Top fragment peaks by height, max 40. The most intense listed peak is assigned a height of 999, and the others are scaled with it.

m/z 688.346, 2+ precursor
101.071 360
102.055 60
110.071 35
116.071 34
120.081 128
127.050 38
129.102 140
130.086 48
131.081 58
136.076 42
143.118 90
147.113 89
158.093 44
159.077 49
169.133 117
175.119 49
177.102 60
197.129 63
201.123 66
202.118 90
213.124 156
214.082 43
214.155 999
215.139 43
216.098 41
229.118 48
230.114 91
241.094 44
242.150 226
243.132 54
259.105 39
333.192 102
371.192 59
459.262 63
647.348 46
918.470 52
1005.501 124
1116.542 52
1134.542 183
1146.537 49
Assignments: y1 +K (147.113) | y2 +W (333.192) | y5 +NTV (647.348) | y8 +GDV (918.470) | y9 +S (1005.501) | y10 +E (1134.542) | b2 +(cam)-AL (242.150) | b3 +E (371.192) | y1-18 (129.102) | y1-17 (130.086) | y10-18 (1116.542) | a1 (101.071) | a2 (214.155) | TV internal (201.123) | LE-28 internal (215.139) | NT internal (216.098) | LE internal (243.132) | immonium E (102.055)
Peptide: (cam)-ALESGDVNTVWK - likely, 65%; alternatively something unlisted - long shot, 35%
Measured neutral mass: 1374.677 Da

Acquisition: Species of origin: Homo sapiens. Tape-stripped stratum corneum; RapiGest extraction with sonication and heating, TCEP reduction, iodoacetamide alkylation, trypsin digestion, Oasis HLB desalting; label-free LC-MS/MS on Q Exactive. Recorded for this sample: material: skin stratum corneum (tape strip); clinical group: actinic keratosis lesion. The proteins were cleaved with trypsin. Run on Q Exactive, fragmented with HCD.